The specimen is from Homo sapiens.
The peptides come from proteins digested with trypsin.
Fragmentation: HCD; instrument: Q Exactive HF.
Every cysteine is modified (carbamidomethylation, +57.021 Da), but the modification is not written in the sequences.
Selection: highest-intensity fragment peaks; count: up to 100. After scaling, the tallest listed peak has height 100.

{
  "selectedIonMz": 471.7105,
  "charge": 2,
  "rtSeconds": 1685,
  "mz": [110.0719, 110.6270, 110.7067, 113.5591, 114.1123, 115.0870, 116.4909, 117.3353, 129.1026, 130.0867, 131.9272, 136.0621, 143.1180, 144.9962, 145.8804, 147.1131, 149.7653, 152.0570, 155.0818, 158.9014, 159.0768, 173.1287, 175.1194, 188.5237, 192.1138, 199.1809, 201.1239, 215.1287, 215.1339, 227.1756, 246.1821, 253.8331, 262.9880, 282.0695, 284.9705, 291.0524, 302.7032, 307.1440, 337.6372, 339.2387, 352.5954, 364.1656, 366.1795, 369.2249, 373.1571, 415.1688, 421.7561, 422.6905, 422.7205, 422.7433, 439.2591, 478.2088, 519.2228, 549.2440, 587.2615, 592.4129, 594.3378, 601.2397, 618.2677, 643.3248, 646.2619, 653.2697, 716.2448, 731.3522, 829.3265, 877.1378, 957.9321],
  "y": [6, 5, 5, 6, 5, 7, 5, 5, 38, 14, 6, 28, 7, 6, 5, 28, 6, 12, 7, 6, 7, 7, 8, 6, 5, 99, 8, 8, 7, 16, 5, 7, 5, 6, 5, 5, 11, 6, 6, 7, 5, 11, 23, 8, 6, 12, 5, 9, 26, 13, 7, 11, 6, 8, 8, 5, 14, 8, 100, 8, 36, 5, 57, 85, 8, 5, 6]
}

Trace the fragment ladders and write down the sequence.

Given a precursor m/z of 471.7105 and a charge of 2+, the neutral mass equals 941.406 Da.

y ladder (C-terminus first), start = water + proton (19.018):
y1 147.1131: +128.0953 = K
y2 307.1440: +160.0309 = C(+57.02)
y3 364.1656: +57.0216 = G
y4 478.2088: +114.0432 = N
y5 549.2440: +71.0352 = A
y6 716.2448: +167.0008 = S(+79.97)
y7 829.3265: +113.0817 = L/I
Going from the last y ion to the whole peptide (MH+): 113.09 = L/I

So the match is IIS[Phospho]ANGCK, and its mass works out to 941.404 Da. The masses do not tell L from I, so that choice is not read from the ladders.

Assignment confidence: confident
Fragment assignments: b6-H2O at 618.27, a2 at 199.18, y7-H3PO4 at 731.35, y6 at 716.24, y1-H2O at 129.10, y1 at 147.11, precursor-H3PO4²⁺ at 422.72, a3 at 366.18, b2 at 227.18, y1-NH3 at 130.09, y7²⁺ at 415.17, y3 at 364.17, y4 at 478.21, y7 at 829.33, y5 at 549.24, y2 at 307.14